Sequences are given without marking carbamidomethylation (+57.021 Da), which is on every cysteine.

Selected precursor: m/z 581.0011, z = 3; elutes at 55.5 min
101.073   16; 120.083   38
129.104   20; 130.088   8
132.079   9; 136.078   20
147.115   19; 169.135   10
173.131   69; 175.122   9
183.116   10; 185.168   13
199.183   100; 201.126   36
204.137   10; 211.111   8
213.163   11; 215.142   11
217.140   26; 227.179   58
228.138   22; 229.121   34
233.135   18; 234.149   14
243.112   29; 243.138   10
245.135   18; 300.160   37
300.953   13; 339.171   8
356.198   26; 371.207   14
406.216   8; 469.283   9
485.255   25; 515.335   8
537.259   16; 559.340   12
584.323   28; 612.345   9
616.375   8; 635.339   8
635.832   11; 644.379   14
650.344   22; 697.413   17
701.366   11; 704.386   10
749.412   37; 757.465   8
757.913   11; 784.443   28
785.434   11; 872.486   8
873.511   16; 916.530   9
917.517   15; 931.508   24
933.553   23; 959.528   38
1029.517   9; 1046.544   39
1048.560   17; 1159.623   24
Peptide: ILLNQIDFSLVNHSK - 0.50; else ILLNQLDFSLVNHSK - 0.50
These differ only by I and L, which have the same mass.
Annotation, assuming the first:
imm(Q) 101.07
imm(F) 120.08
y1-H2O 129.10
y1-NH3 130.09
y1 147.12
a2 199.18
b2 227.18
y2 234.15
int. LNQ 356.20
y3 371.21
int. LLNQ 469.28
y4 485.26
y5 584.32
y11-H2O 2+ 635.34
y11-NH3 2+ 635.83
y6 697.41
y12 2+ 701.37
y13 2+ 757.91
y7 784.44
y8 931.51
y9-NH3 1029.52
y9 1046.54
y10 1159.62
Looks chimeric with: SLSDLENIIR, charge 2, m/z 580.33; its peaks: y1 175.12, b2 201.13, y4 515.34, y5 644.38, y6 757.47, y8 959.53

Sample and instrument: Conditions of this sample: material: bacterial cells; medium: meat simulation medium; time: exponential growth phase. The peptides come from proteins digested with trypsin. The instrument in this experiment was Q Exactive HF-X; ions were fragmented by HCD.